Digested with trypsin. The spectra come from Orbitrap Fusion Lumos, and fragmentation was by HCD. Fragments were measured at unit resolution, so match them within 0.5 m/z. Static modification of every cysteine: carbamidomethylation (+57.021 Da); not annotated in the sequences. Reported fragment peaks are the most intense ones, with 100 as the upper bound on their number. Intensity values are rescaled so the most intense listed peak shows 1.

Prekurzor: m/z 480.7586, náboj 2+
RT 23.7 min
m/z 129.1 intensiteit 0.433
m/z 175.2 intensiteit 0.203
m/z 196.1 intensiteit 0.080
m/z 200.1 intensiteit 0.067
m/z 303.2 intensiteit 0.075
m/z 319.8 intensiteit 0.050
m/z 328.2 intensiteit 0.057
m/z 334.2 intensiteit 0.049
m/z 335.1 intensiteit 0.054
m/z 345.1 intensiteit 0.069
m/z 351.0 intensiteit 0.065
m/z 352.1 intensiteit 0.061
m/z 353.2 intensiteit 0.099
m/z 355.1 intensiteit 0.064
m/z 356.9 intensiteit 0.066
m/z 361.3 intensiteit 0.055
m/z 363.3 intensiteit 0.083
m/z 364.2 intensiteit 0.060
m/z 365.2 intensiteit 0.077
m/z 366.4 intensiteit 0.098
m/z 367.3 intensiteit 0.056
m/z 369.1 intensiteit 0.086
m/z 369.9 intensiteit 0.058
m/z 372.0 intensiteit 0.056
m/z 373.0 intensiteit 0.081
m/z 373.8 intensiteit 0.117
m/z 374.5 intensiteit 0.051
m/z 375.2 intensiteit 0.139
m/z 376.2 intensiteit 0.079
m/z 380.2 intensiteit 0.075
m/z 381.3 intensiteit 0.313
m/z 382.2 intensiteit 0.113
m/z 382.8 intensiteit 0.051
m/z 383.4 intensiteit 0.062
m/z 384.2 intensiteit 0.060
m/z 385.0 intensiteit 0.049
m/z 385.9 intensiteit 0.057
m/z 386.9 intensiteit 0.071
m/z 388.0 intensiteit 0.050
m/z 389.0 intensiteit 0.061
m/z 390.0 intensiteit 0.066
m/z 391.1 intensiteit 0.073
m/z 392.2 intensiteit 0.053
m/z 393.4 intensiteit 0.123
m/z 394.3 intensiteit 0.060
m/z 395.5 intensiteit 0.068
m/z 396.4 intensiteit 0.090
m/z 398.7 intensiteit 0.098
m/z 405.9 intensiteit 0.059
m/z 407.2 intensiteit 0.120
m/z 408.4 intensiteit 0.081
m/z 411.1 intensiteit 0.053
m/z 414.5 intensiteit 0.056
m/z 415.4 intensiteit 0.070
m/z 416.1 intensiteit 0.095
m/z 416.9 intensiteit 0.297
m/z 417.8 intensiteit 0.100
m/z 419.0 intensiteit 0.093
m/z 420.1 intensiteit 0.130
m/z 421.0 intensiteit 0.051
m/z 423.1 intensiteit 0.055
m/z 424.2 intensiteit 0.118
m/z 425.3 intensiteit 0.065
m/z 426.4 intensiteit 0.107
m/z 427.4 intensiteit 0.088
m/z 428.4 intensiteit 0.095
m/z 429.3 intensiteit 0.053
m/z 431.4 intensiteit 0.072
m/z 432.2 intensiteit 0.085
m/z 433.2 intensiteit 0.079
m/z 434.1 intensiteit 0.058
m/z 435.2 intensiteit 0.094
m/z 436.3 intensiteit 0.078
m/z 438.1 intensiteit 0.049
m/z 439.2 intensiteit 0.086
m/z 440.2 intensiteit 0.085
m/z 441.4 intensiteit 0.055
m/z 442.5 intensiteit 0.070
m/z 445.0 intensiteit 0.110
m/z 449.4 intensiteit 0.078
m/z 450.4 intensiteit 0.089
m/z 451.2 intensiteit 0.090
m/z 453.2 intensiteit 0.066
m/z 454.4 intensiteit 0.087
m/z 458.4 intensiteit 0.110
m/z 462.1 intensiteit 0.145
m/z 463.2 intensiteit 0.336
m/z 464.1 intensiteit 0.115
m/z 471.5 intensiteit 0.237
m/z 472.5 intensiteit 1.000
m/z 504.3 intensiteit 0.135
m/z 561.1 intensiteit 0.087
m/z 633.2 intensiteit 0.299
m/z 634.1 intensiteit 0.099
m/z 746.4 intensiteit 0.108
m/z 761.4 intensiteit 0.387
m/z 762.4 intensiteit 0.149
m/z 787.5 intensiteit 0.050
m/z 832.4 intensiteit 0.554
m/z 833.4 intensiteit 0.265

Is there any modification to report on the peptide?
No.

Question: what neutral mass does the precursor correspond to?
Neutral mass: 959.503 Da; formula: (m/z − 1.00728) × 2.

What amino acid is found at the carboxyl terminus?
R = arginine.

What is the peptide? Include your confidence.
KAKEEAER
Conf.: 0.99

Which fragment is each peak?
175.2: y1 | 200.1: b2 | 328.2: b3 | 375.2: y3 | 381.3: y6++ | 416.9: y7++ | 439.2: b4-H2O | 504.3: y4 | 633.2: y5 | 634.1: y5 M+1 | 761.4: y6 | 762.4: y6 M+1 | 832.4: y7 | 833.4: y7 M+1

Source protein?
Unconventional myosin-VIIa (Myo7a, P97479), residues 888 to 895.